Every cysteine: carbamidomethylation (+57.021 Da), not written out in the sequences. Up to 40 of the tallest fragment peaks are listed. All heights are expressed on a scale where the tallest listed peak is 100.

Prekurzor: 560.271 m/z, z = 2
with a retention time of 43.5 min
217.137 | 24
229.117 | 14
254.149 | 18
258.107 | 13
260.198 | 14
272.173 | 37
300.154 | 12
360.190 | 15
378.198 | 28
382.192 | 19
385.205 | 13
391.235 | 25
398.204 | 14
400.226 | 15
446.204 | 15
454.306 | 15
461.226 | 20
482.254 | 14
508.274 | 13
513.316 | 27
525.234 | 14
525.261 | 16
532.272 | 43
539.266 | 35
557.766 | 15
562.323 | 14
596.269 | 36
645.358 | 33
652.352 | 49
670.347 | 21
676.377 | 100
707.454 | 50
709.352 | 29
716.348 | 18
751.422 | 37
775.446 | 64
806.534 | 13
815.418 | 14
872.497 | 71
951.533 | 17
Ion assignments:
| m/z | ion |
|---|---|
| 378.198 | y4 |
| 525.234 | y5 |
| 596.269 | y6 |
| 709.352 | y7 |
| 360.190 | y4-H2O |
| 532.272 | y6-CH4SO |
| 645.358 | y7-CH4SO |
| 254.149 | a3 |
Candidates, best first:
1. (-17.03)-QLGELAM(+15.99)SSGK [0.90]
Elemental formula: C46H78N12O18S
Calculated mass: 1118.5278 Da
Explained intensity: 20%
Cleavages seen: 4 of 10
Neutral mass: 1118.527 Da
Residues whose order the peaks leave open: Q1-E4, S8-K11

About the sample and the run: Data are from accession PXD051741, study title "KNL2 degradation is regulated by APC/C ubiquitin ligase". In terms of species, the sample is from Arabidopsis thaliana. Sample conditions: extract: IgG bead affinity purification, in-gel tryptic digest. Digestion: trypsin. Spectra from maXis.